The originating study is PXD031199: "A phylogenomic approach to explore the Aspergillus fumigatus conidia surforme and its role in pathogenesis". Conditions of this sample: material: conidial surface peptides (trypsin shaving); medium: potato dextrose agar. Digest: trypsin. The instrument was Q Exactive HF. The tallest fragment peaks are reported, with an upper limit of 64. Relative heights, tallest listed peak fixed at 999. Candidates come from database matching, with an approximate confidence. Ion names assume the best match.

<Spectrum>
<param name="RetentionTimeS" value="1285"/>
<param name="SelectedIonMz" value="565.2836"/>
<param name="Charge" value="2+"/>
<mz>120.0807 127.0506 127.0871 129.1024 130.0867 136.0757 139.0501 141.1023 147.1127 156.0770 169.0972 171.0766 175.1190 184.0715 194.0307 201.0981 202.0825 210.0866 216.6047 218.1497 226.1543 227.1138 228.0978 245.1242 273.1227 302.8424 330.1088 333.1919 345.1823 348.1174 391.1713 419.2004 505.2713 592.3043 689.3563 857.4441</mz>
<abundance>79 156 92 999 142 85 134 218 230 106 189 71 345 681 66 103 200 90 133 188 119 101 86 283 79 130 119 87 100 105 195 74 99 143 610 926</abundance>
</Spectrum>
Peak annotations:
- 175.1190: y1 +R
- 333.1919: y3 +GT
- 505.2713: y5 +AT
- 592.3043: y6 +S
- 689.3563: y7 +P
- 345.1823: y7++
- 857.4441: y9 +PA
- 202.0825: b3 +GSG
- 273.1227: b4 +A
- 127.0506: b2-H2O
- 184.0715: b3-H2O
- 245.1242: a4
- 141.1023: int(AP-CO)
- 169.0972: int(AP)
Top hit: GSGAPAPSATGTR
P(correct): 0.99
Other candidates: none in contention
Modified residues: none; Precursor mass error: +0.3 ppm; Neutral mass: 1128.553 Da; Residues the ladder does not order: G1-G3, P5-A6, A9-T10, G11-T12